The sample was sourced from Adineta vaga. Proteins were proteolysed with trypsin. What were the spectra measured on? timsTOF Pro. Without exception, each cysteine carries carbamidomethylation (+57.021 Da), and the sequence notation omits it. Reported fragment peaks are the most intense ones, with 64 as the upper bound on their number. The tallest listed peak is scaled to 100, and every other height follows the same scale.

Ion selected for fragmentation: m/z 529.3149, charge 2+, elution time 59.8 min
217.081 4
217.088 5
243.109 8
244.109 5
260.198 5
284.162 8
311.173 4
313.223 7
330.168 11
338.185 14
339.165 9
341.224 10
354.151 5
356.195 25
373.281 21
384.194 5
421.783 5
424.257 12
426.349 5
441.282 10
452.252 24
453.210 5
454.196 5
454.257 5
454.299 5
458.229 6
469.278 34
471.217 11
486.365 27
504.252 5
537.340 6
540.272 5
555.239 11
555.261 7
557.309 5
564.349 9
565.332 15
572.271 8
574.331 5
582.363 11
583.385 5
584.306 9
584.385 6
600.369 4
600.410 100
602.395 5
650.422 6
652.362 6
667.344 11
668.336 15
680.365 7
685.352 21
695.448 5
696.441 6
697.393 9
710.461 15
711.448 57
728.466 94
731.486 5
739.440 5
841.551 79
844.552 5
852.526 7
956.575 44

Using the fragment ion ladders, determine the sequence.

The precursor ion (m/z 529.3149, charge 2+) has a neutral mass of 1056.615 Da.

y-ion ladder, read starting at the C-terminus, from H2O plus a proton (19.018):
y2 260.198: +241.180 = possibly K + L/I (order not shown)
y3 373.281: +113.083 = L/I
y4 486.365: +113.084 = L/I
y5 600.410: +114.045 = N
y6 728.466: +128.056 = Q
y7 841.551: +113.085 = L/I
y8 956.575: +115.024 = D
Final y -> MH+: 101.05 = T

b ladder, starting at 1.007 for a proton, read from the N-terminus:
b2 217.081: +216.074 = possibly D + T, or E + S (order not shown)
b3 330.168: +113.087 = L/I
b4 458.229: +128.061 = Q
b5 572.271: +114.042 = N
b6 685.352: +113.081 = L/I
MH+ less water exceeds the last b ion by 354.26, corresponding to unidentified residues

These steps get as far as TDLQNLL[241.180 Da], leaving the gaps open. L = Leu or Ile.

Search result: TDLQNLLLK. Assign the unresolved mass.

LK weighs 241.179, for the gap of 241.180.
The whole peptide comes to 1056.618 Da, against 1056.615 measured.

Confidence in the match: confident
Peaks accounted for: 600.410 is y5+ | 728.466 is y6+ | 841.551 is y7+ | 711.448 is y6-NH3+ | 956.575 is y8+ | 469.278 is internal LQNL | 486.365 is y4+ | 356.195 is internal LQN | 373.281 is y3+ | 685.352 is b6+ | 668.336 is b6-NH3+ | 330.168 is b3+ | 667.344 is b6-H2O+ | 555.239 is b5-NH3+ | 471.217 is internal DLQN | 572.271 is b5+ | 243.109 is internal QN | 458.229 is b4+ | 583.385 is y5-NH3+ | 454.299 is internal NLLL | 260.198 is y2+ | 217.081 is b2+